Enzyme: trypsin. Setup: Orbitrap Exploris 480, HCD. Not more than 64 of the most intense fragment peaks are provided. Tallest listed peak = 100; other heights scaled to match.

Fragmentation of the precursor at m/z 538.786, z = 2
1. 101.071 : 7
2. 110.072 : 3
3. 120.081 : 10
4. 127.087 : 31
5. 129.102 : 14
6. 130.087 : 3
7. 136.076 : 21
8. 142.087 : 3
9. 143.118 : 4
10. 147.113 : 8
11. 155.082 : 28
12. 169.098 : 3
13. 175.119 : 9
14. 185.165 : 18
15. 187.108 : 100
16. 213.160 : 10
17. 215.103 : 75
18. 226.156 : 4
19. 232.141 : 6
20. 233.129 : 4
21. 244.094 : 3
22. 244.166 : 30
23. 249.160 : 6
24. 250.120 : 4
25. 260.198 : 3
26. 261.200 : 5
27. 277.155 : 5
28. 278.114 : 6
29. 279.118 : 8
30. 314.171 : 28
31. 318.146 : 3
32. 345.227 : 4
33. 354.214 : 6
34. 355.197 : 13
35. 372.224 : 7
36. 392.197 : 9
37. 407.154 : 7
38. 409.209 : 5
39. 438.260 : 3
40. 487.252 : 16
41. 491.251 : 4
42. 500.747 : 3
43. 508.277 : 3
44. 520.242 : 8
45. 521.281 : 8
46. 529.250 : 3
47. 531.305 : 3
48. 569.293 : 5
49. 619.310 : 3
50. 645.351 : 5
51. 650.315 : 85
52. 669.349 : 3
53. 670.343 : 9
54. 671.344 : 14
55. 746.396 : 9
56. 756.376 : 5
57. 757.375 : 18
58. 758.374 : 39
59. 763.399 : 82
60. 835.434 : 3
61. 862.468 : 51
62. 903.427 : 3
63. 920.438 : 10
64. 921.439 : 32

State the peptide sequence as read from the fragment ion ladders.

The precursor is at m/z 538.786, its charge is 2+, and its neutral mass is 1075.557 Da.

y series read C-terminus first; origin at water plus a proton (19.018):
y1 147.113: +128.095 = K
y2 244.166: +97.053 = P
y3 372.224: +128.058 = Q
y4 487.252: +115.028 = D
y5 650.315: +163.063 = Y
y6 763.399: +113.084 = L/I
y7 862.468: +99.069 = V
Subtract the last y ion from the whole peptide (MH+): 214.10 = possibly D + V

b ladder, read from the N-terminal end, beginning with a proton (1.007):
b2 215.103: +214.096 = possibly D + V
b3 314.171: +99.068 = V

The steps fix [gap 214.096]VLYDQPK, where a mass stands for residues that they leave open. L is written for L/I.

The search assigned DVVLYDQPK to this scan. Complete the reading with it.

214.096 = DV (calculated 214.095)
The whole peptide comes to 1075.555 Da, against 1075.557 measured.

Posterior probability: 0.99
Labelled peaks: Imm-Q 101.071; y1-H2O 129.102; y1-NH3 130.087; Imm-Y 136.076; y1 147.113; int VL-CO 185.165; a2 187.108; int VL 213.160; b2 215.103; y2-H2O 226.156; int DQ 244.094; y2 244.166; int LY-CO 249.160; int LY 277.155; b3 314.171; y3-H2O 354.214; y3-NH3 355.197; y3 372.224; int YDQ 407.154; y4 487.252; int VLYD 491.251; int LYDQ 520.242; y5 650.315; y6 763.399; y7 862.468